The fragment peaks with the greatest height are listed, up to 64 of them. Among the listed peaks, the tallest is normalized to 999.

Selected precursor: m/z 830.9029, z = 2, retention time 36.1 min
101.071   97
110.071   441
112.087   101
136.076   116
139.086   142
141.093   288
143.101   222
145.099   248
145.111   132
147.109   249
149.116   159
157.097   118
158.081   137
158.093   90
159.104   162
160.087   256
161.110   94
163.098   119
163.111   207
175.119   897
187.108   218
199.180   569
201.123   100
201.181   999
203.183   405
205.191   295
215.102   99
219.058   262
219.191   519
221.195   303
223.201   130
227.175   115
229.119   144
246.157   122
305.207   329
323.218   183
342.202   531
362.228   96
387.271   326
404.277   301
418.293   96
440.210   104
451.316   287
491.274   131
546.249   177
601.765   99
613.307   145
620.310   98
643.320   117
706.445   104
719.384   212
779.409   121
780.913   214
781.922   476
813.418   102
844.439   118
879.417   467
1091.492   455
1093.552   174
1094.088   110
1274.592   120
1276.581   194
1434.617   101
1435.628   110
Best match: IIDVEPDHEYQFR, probability 0.99
Modified residues: none; Monoisotopic mass: 1659.7893 Da; Precursor mass error: +1.2 ppm; Intensity explained: 31%; Bonds covered: 6 of 12; Organism: Penaeus vannamei
Fragment matches:
immonium Q 101.071
immonium H 110.071
immonium R-NH3 112.087
immonium Y 136.076
y(1)-NH3 158.093
y(1) 175.119
a(2) 199.180
b(2) 227.175
b(3) 342.202
y(6)(2+) 440.210
y(8)(2+) 546.249
y(9)-H2O(2+) 601.765
y(4) 613.307
y(6) 879.417
y(8) 1091.492
y(11) 1434.617
y(11) M+1 1435.628

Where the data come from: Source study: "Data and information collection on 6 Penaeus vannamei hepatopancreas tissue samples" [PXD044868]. Derived from Penaeus vannamei. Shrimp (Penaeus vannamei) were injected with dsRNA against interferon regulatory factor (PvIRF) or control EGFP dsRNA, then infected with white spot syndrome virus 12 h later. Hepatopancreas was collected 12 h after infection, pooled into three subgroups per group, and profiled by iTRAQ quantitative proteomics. Recorded for this sample: material: hepatopancreas; treatment: white spot syndrome virus infection; time: 12 h post infection. Protease for the digest: trypsin. Acquired on Q Exactive HF.